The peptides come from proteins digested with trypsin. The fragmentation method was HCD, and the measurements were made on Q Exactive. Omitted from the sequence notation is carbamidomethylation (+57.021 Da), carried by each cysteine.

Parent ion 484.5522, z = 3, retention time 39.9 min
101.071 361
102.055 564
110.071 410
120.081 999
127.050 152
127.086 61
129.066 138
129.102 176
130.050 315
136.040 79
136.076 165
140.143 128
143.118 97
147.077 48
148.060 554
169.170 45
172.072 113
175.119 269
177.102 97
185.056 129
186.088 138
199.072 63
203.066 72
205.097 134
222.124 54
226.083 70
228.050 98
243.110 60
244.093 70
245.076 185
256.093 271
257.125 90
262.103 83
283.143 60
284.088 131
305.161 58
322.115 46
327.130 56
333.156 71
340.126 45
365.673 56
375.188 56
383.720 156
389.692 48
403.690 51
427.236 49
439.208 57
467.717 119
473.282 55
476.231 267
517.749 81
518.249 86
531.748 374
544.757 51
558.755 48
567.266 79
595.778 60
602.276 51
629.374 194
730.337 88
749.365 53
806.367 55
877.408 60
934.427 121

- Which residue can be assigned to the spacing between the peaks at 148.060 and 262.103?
  Observed 114.043, residue mass 114.043, matched to asparagine (N).

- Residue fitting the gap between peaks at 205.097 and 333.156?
  The residue mass of glutamine (Q) is 128.059, which matches the gap of 128.059.

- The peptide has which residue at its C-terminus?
  E, that is, glutamate.

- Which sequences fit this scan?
  FGQGAHHAAGQAGNE
Assignment confidence: 0.99
Close rivals: n/a

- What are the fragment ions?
  101.071 imm. Q
102.055 imm. E
110.071 imm. H
120.081 imm. F
129.066 GA internal
130.050 y(1)-H2O
148.060 y(1)
172.072 GN internal
177.102 a(2)
186.088 GQ internal
205.097 b(2)
243.110 GQG internal
244.093 y(2)-H2O
245.076 y(2)-NH3
257.125 QGA internal
262.103 y(2)
305.161 a(3)
333.156 b(3)
403.690 b(8)^2
439.208 b(9)^2
467.717 b(10)^2
531.748 b(11)^2
558.755 b(12)-NH3^2
567.266 b(12)^2
595.778 b(13)^2
806.367 b(8)
877.408 b(9)
934.427 b(10)

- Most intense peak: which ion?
  The peak at m/z 120.081 is imm. F: the immonium ion of phenylalanine.

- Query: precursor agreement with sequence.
  Theoretical m/z 484.5519; mass error +0.7 ppm.

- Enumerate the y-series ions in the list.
  y1 and y2.

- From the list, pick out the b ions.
  b2, b3, b8, b9, b10, b11, b12 and b13.